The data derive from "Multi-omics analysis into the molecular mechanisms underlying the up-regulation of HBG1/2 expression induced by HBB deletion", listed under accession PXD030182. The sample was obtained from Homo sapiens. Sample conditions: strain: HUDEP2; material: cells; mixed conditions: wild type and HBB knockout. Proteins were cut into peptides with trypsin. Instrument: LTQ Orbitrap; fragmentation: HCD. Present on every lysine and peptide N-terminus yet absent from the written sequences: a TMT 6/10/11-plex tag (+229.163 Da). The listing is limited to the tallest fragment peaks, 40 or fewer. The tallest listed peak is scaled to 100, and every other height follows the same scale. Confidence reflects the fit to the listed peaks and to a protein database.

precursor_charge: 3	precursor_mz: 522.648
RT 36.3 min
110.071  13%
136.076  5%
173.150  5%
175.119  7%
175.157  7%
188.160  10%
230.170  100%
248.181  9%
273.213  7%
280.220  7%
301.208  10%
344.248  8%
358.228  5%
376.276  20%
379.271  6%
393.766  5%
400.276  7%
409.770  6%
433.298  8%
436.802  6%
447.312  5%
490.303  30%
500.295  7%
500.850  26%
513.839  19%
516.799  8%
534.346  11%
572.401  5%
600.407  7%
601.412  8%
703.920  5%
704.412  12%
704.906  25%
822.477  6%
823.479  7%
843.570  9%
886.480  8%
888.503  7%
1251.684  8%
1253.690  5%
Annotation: cleaved tag at 230.170; y1 at 376.276; y2 at 433.298; b5^2+ at 516.799; y3 at 534.346
Best candidate: KQMADTGK, probability 0.90
Intensity explained: 31%
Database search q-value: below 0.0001
From protein: Heterogeneous nuclear ribonucleoprotein U (HNRNPU, Q00839)
Species: Homo sapiens
Neutral mass: 1564.922 Da
Order not fixed by the main ion series: K1-D5